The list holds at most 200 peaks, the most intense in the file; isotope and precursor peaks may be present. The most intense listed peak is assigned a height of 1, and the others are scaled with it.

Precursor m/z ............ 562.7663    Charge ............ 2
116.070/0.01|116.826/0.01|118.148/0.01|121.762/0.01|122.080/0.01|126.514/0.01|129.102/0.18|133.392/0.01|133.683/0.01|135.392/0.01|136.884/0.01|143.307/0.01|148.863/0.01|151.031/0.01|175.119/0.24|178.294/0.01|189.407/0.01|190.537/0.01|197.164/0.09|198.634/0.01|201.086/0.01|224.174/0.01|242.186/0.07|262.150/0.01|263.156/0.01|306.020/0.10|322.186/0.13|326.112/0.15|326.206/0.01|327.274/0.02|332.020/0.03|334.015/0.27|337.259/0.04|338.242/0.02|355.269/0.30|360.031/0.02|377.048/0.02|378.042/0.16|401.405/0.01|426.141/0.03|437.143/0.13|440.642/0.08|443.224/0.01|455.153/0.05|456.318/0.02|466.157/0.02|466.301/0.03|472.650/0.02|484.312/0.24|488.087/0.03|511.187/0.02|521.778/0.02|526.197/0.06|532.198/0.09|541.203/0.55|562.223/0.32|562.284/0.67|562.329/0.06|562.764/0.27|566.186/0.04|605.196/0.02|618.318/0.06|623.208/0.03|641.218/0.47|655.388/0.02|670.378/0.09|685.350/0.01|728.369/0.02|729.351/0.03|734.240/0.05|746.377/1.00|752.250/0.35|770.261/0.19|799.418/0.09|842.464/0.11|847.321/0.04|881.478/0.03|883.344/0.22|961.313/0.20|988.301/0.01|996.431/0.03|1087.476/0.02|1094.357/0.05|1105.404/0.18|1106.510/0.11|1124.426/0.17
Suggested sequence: KLLEGEEC[Trioxidation]R (prob. 90%)
Modifications: trioxidation on C8
Theoretical neutral mass: 1123.5179 Da
Precursor mass error: +0.1 ppm
Intensity explained: 37%
Bond coverage: 7 of 8
Residues the ladder does not order: G5-E6
Peaks accounted for:
y1: 175.119
y2: 326.112
y3: 455.153
y5: 641.218
y6: 770.261
y7: 883.344
y8: 996.431
b2: 242.186
b3: 355.269
b4: 484.312
b6: 670.378
b7: 799.418
y3-H2O: 437.143
y4-H2O: 566.186
y5-H2O: 623.208
y6-H2O: 752.250
b2-H2O: 224.174
b3-H2O: 337.259
b3-NH3: 338.242
b4-H2O: 466.301
a3: 327.274
a4: 456.318
prec^2: 562.764

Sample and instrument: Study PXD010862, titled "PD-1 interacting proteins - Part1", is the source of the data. The sample material stems from Mus musculus. Conditions of this sample: material: CD4+ effector T cells; extract: Strep-Tactin affinity purification of PD-1 complexes. Digestion protease: trypsin. Tandem mass spectra were obtained on Orbitrap Fusion Lumos. Fragment peaks have been charge-reduced to 1+ wherever their charge could be determined.